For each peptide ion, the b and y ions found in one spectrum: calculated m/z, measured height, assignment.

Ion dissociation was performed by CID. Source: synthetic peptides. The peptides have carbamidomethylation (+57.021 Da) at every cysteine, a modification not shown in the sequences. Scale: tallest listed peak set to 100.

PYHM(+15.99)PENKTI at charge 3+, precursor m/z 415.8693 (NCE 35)
351.195(100) = y6^2
507.229(84) = b8^2
557.753(68) = b9^2
398.182(53) = b3
273.112(47) = b4^2
475.287(42) = y4
386.160(37) = b6^2
604.330(37) = y5
574.774(32) = y9^2
545.218(29) = b4
701.383(29) = y6
233.150(24) = y2
199.595(16) = b3^2
132.102(11) = y1
424.713(11) = y7^2
493.242(11) = y8^2
302.669(5) = y5^2
885.356(5) = b7
261.123(3) = b2
361.245(3) = y3
443.182(3) = b7^2

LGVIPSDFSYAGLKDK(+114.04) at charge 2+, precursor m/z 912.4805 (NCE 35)
1441.696(100) = y12
721.352(80) = y12^2
777.894(28) = y13^2
1142.584(23) = y9
855.938(20) = y15^2
1079.541(19) = b10
674.383(18) = y5
745.420(16) = y6
995.516(12) = y8
504.278(10) = y3
383.265(9) = b4
270.181(8) = b3
827.428(8) = y14^2
724.893(7) = b14^2
782.406(7) = b15^2
829.445(7) = b8
376.183(6) = y2
682.377(6) = b7
617.362(5) = y4
1150.578(5) = b11
571.796(4) = y9^2
1257.611(4) = y10
1320.683(4) = b13
1344.643(4) = y11
1448.778(4) = b14
1563.805(4) = b15
498.261(3) = y8^2
567.350(3) = b6
629.309(3) = y10^2
672.825(3) = y11^2
1207.599(3) = b12
480.318(2) = b5
261.156(1) = y1
1554.780(1) = y13

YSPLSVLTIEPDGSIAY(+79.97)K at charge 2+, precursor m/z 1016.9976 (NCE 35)
930.397(100) = y8
1273.571(67) = y11
1059.439(54) = y9
891.950(48) = y16^2
1386.655(48) = y12
974.556(43) = b9
1172.523(37) = y10
1103.598(25) = b10
718.317(22) = y6
843.424(22) = y15^2
1572.816(18) = b15
760.424(15) = b7
833.344(14) = y7
461.239(12) = b4
861.472(12) = b8
1315.678(12) = b12
647.340(10) = b6
1485.724(10) = y13
935.466(7) = y17^2
1200.651(7) = b11
530.223(5) = y9^2
574.264(5) = y4
743.365(5) = y13^2
1643.853(5) = b16
390.142(4) = y2
1886.882(4) = b17
548.271(3) = b5
637.289(3) = y11^2
661.296(3) = y5
1372.699(3) = b13
348.155(2) = b3
586.765(2) = y10^2
1459.731(2) = b14
693.831(1) = y12^2
1685.840(1) = y15
1869.925(1) = y17

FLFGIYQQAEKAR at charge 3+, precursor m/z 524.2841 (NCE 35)
655.846(100) = y11^2
582.312(17) = y10^2
261.160(8) = b2
497.259(5) = y8^2
712.388(3) = y12^2
408.228(2) = b3
553.801(2) = y9^2
578.334(1) = b5

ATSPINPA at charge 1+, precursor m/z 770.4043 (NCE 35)
584.304(100) = b6
511.287(72) = y5
598.320(30) = y6
301.151(11) = y3
681.357(7) = b7
470.261(4) = b5
357.177(1) = b4

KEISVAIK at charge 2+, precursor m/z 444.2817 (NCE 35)
759.461(100) = y7
630.419(46) = y6
741.451(25) = b7
517.334(12) = y5
371.229(11) = b3
380.234(11) = y7^2
628.366(10) = b6
147.113(9) = y1
260.197(5) = y2
331.234(5) = y3
258.145(3) = b2
557.329(3) = b5
430.302(2) = y4